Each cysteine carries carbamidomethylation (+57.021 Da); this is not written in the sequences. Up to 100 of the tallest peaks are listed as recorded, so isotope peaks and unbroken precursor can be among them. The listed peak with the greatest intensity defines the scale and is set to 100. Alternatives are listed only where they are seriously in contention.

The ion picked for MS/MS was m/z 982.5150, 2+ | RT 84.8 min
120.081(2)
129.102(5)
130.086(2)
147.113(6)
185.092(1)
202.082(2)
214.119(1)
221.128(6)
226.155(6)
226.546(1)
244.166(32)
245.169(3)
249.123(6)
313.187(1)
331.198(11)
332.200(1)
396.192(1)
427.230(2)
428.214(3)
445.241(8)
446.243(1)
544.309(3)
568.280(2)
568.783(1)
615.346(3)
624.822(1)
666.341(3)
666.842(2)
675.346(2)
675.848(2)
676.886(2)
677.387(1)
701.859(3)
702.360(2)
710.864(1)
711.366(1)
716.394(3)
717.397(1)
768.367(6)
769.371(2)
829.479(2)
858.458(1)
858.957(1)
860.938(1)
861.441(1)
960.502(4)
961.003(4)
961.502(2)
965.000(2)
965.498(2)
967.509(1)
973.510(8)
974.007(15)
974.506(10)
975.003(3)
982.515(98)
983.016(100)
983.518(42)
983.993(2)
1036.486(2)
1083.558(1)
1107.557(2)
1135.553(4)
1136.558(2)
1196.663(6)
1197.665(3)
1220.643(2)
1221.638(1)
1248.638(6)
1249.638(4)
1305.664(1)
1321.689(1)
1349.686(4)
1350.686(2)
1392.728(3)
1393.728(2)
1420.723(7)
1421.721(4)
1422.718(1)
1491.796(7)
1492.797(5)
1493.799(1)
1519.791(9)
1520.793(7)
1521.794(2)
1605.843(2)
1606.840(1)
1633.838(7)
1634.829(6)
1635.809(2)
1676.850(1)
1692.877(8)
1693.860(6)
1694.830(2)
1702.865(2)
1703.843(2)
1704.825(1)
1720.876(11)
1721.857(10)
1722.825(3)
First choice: TFFSERPGNVLTAVNSPK
Confidence in the match: almost certain
Modifications: none
Molecular formula: C88H138N24O27
Calculated mass: 1963.0163 Da
Error: -0.4 ppm
From protein: Serine-pyruvate aminotransferase/archaeal aspartate aminotransferase (Ferpe_0342, H9UAE0)
Species: Fervidobacterium pennivorans
Specificity: one end was not made by the enzyme
Ion assignments: y(1) at 147.11, y(2) at 244.17, y(3) at 331.20, y(4) at 445.24, y(5) at 544.31, y(6) at 615.35, y(7) at 716.39, y(8) at 829.48, y(12) at 1196.66, y(13)++ at 676.89, y(16)++ at 858.46, b(2) at 249.12, b(3) at 396.19, b(6) at 768.37, b(9) at 1036.49, b(10) at 1135.55, b(10)++ at 568.28, b(11) at 1248.64, b(11)++ at 624.82, b(12) at 1349.69, b(12)++ at 675.35, b(13) at 1420.72, b(13)++ at 710.86, b(14) at 1519.79, b(15) at 1633.84, b(16) at 1720.88, b(16)++ at 860.94, y(1)-H2O at 129.10, y(1)-NH3 at 130.09, y(2)-H2O at 226.16, y(3)-H2O at 313.19, y(4)-H2O at 427.23, y(4)-NH3 at 428.21, b(12)-H2O++ at 666.34, b(13)-H2O++ at 701.86, b(16)-H2O at 1702.87, b(16)-NH3 at 1703.84, a(2) at 221.13, a(10) at 1107.56, a(11) at 1220.64, a(12) at 1321.69, a(13) at 1392.73, a(14) at 1491.80, a(15) at 1605.84, a(16) at 1692.88, p-H2O++ at 973.51, p-NH3++ at 974.01, p++ at 982.52, internal SP at 185.09, internal NS at 202.08, internal NV at 214.12, Imm-F at 120.08, y(2) iso1 at 245.17, y(3) iso1 at 332.20, y(4) iso1 at 446.24, b(10)++ iso1 at 568.78, b(12)-H2O++ iso1 at 666.84, b(12)++ iso1 at 675.85, y(13)++ iso1 at 677.39, b(13)-H2O++ iso1 at 702.36, b(13)++ iso1 at 711.37, y(7) iso1 at 717.40, b(6) iso1 at 769.37, y(16)++ iso1 at 858.96, b(16)++ iso1 at 861.44, p-NH3++ iso1 at 974.51, p-NH3++ iso2 at 975.00, p++ iso1 at 983.02, p++ iso2 at 983.52, b(10) iso1 at 1136.56, y(12) iso1 at 1197.67, a(11) iso1 at 1221.64, b(11) iso1 at 1249.64, b(12) iso1 at 1350.69, a(13) iso1 at 1393.73, b(13) iso1 at 1421.72, b(13) iso2 at 1422.72, a(14) iso1 at 1492.80, a(14) iso2 at 1493.80, b(14) iso1 at 1520.79, b(14) iso2 at 1521.79, a(15) iso1 at 1606.84, b(15) iso1 at 1634.83

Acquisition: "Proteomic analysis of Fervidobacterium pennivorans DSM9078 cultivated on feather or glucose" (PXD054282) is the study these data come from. In terms of species, the sample is from Fervidobacterium pennivorans DSM 9078. Digestion protease: trypsin. The instrument was Orbitrap Exploris 480.